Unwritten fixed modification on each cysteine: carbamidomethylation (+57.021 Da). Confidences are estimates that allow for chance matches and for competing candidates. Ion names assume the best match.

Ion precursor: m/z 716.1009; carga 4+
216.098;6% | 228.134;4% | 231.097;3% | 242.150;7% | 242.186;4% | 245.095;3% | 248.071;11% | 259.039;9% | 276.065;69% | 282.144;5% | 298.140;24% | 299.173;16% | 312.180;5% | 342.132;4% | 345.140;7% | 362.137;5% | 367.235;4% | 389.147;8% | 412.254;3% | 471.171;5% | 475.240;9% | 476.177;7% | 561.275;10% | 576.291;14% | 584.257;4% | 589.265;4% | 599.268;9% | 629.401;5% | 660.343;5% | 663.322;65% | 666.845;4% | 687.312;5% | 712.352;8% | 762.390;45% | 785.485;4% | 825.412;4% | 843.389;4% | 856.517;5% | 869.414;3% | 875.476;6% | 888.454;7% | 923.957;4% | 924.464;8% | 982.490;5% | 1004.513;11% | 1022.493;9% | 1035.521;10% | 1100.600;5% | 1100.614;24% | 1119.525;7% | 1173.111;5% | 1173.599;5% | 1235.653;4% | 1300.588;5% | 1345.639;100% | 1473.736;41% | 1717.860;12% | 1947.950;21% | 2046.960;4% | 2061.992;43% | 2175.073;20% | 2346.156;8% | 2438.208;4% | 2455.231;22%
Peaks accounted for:
216.098 → internal-NT
228.134 → internal-IN
231.097 → internal-TE
242.150 → internal-IQ
242.186 → internal-IK
248.071 → a2+
276.065 → b2+
299.173 → internal-IQG
312.180 → y2+
342.132 → internal-PED
345.140 → internal-NTE
362.137 → internal-TEM
389.147 → b3+
412.254 → internal-IQGL
471.171 → internal-PEDE
475.240 → y3+
576.291 → y4+
584.257 → internal-PEDEI
663.322 → y5+
687.312 → b6+
762.390 → y6+
875.476 → y7+
923.957 → y15++
924.464 → y15++ M+1
1004.513 → y8+
1022.493 → y17-H2O++
1345.639 → y11+
1473.736 → y12+
1717.860 → y14+
1947.950 → y16+
2061.992 → y17+
2175.073 → y18+
2455.231 → y21-H2O+
Sequences that fit:
1. DCIQGLINTEMIKPEDEIVSTYHR (confidence 0.99)
Molecular formula: C122H197N33O42S2; Theoretical neutral mass: 2860.3735 Da; Error: +0.3 ppm; Backbone bonds with an ion: 16 of 23; Taxon: Sordaria macrospora; Order not shown by the fragments: D1-C2, Q4-L6, M11-I12, P14-D16, H23-R24

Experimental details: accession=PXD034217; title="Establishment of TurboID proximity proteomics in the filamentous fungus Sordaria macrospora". The sample derives from Sordaria macrospora. The sample: material: mycelium; medium: Sordaria Westergaard's medium with 50 nM biotin and 40 mg/L arginine; time: 4 days growth; treatment: biotin boost 10 µM, 30 min; extract: biotin affinity purification (Strep-Tactin). Protease: trypsin. Spectrometer: Q Exactive HF. The peak lists were processed by MaxQuant, which moves fragments of known charge to their 1+ m/z.